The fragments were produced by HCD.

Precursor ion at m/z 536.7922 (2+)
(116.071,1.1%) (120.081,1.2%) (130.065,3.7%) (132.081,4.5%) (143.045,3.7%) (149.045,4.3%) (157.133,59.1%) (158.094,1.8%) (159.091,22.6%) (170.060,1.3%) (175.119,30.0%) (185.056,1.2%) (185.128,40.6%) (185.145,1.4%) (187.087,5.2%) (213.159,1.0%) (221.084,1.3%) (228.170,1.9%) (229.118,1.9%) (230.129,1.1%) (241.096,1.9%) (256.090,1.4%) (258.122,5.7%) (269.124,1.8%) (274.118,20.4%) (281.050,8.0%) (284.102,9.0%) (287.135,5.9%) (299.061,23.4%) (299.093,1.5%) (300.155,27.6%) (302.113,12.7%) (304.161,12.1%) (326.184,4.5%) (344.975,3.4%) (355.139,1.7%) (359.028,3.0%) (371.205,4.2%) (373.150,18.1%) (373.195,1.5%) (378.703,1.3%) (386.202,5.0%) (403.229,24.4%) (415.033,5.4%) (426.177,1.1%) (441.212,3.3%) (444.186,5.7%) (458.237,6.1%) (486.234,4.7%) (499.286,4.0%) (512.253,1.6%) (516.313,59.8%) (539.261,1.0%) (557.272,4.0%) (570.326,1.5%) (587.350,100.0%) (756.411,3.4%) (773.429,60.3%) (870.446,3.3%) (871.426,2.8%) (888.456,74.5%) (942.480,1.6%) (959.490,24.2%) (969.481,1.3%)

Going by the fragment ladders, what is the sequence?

Precursor m/z = 536.7922, charge = 2+, neutral mass = 1071.570 Da.

We read the y series from the C-terminus, starting from water plus a proton (19.018):
y1 175.119: +156.101 = R
y2 304.161: +129.042 = E
y3 403.229: +99.068 = V
y4 516.313: +113.084 = L/I
y5 587.350: +71.037 = A
y6 773.429: +186.079 = W
y7 888.456: +115.027 = D
y8 959.490: +71.034 = A
Delta mass, final y ion to intact peptide (MH+): 113.09 = L/I

b ladder (N-terminus first), start = proton (1.007):
b2 185.128: +184.121 = a gap that may be A + L/I (this step gives no order)
b3 300.155: +115.027 = D
b4 486.234: +186.079 = W
b5 557.272: +71.038 = A

matched_peptide = LADWALVER; calculated_mass = 1071.571 Da. Note that the steps do not separate L from I.

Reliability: almost certain
Annotation:
175.119  y1
304.161  y2
403.229  y3
516.313  y4
587.350  y5
773.429  y6
888.456  y7
959.490  y8
185.128  b2
300.155  b3
486.234  b4
557.272  b5
158.094  y1-NH3
287.135  y2-NH3
386.202  y3-NH3
499.286  y4-NH3
570.326  y5-NH3
378.703  y6-NH3^2
870.446  y7-H2O
871.426  y7-NH3
539.261  b5-H2O
157.133  a2
458.237  a4
213.159  int(LV)
229.118  int(VE)
230.129  int(WA-CO)
258.122  int(WA)
274.118  int(DW-CO)
302.113  int(DW)
371.205  int(WAL)
373.150  int(ADW)
444.186  int(ADWA)
159.091  immonium W